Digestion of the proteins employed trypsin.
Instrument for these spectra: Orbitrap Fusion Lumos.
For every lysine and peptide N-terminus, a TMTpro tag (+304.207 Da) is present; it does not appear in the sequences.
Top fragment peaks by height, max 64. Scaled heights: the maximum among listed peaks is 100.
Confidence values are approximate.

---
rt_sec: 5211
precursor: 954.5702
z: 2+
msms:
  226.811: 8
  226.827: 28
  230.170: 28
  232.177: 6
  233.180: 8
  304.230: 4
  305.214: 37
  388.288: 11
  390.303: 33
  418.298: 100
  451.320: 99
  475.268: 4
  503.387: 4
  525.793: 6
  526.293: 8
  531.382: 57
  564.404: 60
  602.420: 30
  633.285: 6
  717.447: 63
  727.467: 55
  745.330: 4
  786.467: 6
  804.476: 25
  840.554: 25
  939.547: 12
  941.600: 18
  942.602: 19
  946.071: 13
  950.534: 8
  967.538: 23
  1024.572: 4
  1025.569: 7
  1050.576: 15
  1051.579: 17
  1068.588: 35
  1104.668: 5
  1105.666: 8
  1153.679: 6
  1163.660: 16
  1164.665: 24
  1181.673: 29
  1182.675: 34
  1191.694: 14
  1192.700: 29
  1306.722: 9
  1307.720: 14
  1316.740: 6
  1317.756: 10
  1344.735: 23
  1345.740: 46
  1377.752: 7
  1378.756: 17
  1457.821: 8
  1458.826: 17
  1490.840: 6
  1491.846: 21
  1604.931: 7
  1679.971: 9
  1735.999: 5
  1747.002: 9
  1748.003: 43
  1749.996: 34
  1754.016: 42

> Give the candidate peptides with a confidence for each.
{"LLADSYTLYLK": "firm, 99%"}

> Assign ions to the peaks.
b1 418.298, y1 451.320, b4 717.447, y2 564.404, b2 531.382, y3 727.467, whole tag 305.214, b7 1068.588, b8 M+1 1182.675, a1 390.303, b3 602.420, b8 1181.673, b5 804.476, y4 840.554, b6 967.538, b9 1344.735, y5 M+1 942.602, y5 941.600, b7-H2O M+1 1051.579, b8-H2O 1163.660, b7-H2O 1050.576, y7 1191.694, y8 M+1 1307.720, a6 939.547, y8 1306.722, b10 1457.821, y9 1377.752, a9 1316.740, b5-H2O 786.467, y10 1490.840, a8 1153.679, y6 1104.668, a2 503.387

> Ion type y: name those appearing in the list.
y1, y2, y3, y4, y5, y6, y7, y8, y9 and y10.